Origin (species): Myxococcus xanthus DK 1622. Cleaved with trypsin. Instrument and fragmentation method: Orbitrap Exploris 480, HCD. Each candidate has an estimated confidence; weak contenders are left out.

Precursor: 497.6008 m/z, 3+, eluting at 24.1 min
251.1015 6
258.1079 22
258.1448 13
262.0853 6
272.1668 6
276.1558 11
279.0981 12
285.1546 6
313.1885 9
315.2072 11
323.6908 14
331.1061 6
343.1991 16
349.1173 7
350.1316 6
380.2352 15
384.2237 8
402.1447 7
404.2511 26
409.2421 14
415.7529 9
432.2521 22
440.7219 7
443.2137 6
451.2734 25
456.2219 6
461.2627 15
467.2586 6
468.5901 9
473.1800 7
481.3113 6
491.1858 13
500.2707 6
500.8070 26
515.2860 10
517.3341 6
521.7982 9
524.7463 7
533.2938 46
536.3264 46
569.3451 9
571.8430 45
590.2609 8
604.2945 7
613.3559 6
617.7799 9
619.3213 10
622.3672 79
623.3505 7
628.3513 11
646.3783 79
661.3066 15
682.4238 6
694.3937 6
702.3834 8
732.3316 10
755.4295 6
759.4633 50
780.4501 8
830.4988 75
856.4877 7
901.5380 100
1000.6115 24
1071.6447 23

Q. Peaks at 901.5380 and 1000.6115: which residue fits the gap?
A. Spacing 99.0735 -> valine (V), residue mass 99.0684.

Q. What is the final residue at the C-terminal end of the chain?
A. Lysine, written K.

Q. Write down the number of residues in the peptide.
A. It has 14 residues.

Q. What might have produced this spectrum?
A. SC[Carbamidomethyl]TAAVAALLEKEK, probability 0.99

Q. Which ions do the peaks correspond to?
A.
* 258.1448 = y2-H2O
* 262.0853 = int(C[Carbamidomethyl]T)
* 276.1558 = y2
* 313.1885 = int(AAVA)
* 323.6908 = y5²⁺
* 331.1061 = b3-H2O
* 343.1991 = int(TAAV)
* 349.1173 = b3
* 380.2352 = y6²⁺
* 402.1447 = b4-H2O
* 404.2511 = y3
* 415.7529 = y7²⁺
* 451.2734 = y8²⁺
* 468.5901 = y13³⁺
* 473.1800 = b5-H2O
* 500.2707 = int(LEKE)
* 500.8070 = y9²⁺
* 515.2860 = y4-H2O
* 533.2938 = y4
* 536.3264 = y10²⁺
* 571.8430 = y11²⁺
* 590.2609 = b6
* 613.3559 = y12-H2O²⁺
* 622.3672 = y12²⁺
* 646.3783 = y5
* 702.3834 = y13²⁺
* 732.3316 = b8
* 759.4633 = y6
* 830.4988 = y7
* 901.5380 = y8
* 1000.6115 = y9
* 1071.6447 = y10